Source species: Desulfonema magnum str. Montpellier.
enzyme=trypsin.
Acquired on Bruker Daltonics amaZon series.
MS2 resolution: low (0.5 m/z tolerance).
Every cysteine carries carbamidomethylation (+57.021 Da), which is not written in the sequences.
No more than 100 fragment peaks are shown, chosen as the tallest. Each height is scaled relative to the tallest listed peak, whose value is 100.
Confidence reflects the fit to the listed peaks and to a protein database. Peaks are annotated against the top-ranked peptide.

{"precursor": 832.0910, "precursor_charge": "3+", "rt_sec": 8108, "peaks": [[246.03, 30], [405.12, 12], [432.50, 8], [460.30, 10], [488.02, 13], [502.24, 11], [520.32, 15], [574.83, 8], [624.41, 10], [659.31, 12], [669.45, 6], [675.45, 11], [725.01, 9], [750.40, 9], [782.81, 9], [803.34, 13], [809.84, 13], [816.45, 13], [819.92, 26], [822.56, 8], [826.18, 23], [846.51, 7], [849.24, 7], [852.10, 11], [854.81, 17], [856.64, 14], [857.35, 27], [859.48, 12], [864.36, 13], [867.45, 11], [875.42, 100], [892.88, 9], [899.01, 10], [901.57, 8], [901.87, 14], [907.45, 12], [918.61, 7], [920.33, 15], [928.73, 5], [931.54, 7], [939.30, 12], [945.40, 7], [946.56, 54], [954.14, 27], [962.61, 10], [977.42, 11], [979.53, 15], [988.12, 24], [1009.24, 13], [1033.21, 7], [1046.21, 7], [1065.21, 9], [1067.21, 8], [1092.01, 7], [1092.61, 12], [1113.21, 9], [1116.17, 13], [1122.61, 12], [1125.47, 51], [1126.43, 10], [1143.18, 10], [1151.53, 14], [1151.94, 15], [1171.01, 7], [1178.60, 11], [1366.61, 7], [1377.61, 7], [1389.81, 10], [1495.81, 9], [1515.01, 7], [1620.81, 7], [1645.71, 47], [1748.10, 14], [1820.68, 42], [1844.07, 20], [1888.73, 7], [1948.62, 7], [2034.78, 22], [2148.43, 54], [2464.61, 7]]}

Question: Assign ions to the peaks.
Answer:
m/z 246.03: y2+
m/z 460.30: y4+
m/z 675.45: y6+
m/z 875.42: y8+
m/z 488.02: y9++
m/z 1620.81: y15+
m/z 846.51: y16++
m/z 1820.68: y17+
m/z 939.30: y18++
m/z 988.12: y19++
m/z 520.32: b4+
m/z 803.34: b7+
m/z 954.14: b18++
m/z 2034.78: b19+
m/z 1125.47: b21++
m/z 1377.61: y13-NH3+
m/z 1092.61: y21-H2O++
m/z 502.24: b4-H2O+
m/z 901.57: b17-H2O++
m/z 1888.73: b18-H2O+
m/z 1116.17: b21-H2O++
m/z 1151.53: b22-H2O++
m/z 857.35: y8-H2O+ or b8-NH3+
m/z 826.18: prec-H2O+++

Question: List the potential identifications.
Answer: EYLNPGEAPEATFTVEASQITAR (confidence 99%)

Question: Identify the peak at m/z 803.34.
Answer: The m/z 803.34 peak is b7+, meaning the first 7 residues (EYLNPGE), charge 1+.